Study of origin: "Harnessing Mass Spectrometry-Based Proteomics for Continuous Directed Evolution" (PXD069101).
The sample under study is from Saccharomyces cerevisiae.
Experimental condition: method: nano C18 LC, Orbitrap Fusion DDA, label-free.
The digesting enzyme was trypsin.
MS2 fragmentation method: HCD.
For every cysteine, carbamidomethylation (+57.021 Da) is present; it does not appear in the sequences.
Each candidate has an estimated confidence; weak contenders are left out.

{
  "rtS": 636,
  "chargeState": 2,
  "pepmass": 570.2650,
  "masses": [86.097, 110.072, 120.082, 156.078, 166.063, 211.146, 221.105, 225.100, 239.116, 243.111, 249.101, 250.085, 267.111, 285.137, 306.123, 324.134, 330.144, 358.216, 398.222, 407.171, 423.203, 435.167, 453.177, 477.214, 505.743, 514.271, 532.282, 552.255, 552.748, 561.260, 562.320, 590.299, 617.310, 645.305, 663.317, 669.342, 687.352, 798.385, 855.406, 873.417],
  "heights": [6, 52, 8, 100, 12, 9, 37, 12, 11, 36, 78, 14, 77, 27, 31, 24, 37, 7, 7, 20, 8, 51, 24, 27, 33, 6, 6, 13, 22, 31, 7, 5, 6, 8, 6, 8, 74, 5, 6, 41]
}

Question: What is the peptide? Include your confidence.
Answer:
1. EHGEPLFSSH 99%

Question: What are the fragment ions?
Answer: 86.097 -> L/I immonium | 110.072 -> H immonium | 120.082 -> F immonium | 156.078 -> y1+ | 211.146 -> int. PL | 225.100 -> y2-H2O+ | 239.116 -> a2+ | 243.111 -> y2+ | 249.101 -> b2-H2O+ | 267.111 -> b2+ | 306.123 -> b3-H2O+ | 324.134 -> b3+ | 330.144 -> y3+ | 358.216 -> int. PLF | 435.167 -> b4-H2O+ | 453.177 -> b4+ | 477.214 -> y4+ | 505.743 -> y9++ | 532.282 -> int. PLFSS | 561.260 -> precursor-H2O++ | 590.299 -> y5+ | 645.305 -> b6-H2O+ | 663.317 -> b6+ | 669.342 -> y6-H2O+ | 687.352 -> y6+ | 798.385 -> y7-H2O+ | 855.406 -> y8-H2O+ | 873.417 -> y8+

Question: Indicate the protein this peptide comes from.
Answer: Fructose-bisphosphate aldolase (FBA1, P14540), residues 133 to 142.